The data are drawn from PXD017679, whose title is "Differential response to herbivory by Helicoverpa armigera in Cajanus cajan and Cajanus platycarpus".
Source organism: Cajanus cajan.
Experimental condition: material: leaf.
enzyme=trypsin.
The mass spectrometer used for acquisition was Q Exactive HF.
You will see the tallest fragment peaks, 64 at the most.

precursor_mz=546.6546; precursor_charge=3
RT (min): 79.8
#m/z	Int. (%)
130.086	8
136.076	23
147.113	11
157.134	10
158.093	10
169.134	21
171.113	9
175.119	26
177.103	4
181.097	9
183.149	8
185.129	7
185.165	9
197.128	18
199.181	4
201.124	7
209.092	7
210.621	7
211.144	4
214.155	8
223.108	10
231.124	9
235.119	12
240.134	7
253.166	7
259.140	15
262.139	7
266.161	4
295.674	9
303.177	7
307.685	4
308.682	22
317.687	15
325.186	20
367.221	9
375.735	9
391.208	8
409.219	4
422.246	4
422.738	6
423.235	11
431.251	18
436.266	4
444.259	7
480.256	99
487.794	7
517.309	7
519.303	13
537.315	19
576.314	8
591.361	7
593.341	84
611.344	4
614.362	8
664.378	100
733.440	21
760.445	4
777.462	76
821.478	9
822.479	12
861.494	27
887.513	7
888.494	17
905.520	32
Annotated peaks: 175.119 is y1 +R, 423.235 is y3 +FT, 480.256 is y4 +G, 593.341 is y5 +L, 664.378 is y6 +A, 777.462 is y7 +L, 905.520 is y8 +Q, 266.161 is b2 +KH, 436.266 is b4 +GL, 537.315 is b5 +T, 317.687 is b6++ +P, 733.440 is b7 +V, 367.221 is b7++, 861.494 is b8 +Q, 431.251 is b8++, 487.794 is b9++ +L, 158.093 is y1-NH3, 259.140 is y2-NH3, 576.314 is y5-NH3, 887.513 is y8-H2O, 888.494 is y8-NH3, 444.259 is y8-H2O++, 519.303 is b5-H2O, 308.682 is b6-H2O++, 422.246 is b8-H2O++, 422.738 is b8-NH3++, 157.134 is internal-LA-CO, 169.134 is internal-PV-CO, 171.113 is internal-GL, 185.129 is internal-LA, 197.128 is internal-PV, 325.186 is internal-PVQ, 409.219 is internal-HGLT
Match: KHGLTPVQLALGFTR
Confidence: 99%
Alternative assignments: none
Molecular formula: C75H124N22O19
Error: +0.4 ppm
Explained intensity: 75%
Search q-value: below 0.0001
From protein: Protein ta (KK1_023418, A0A151T1Q3)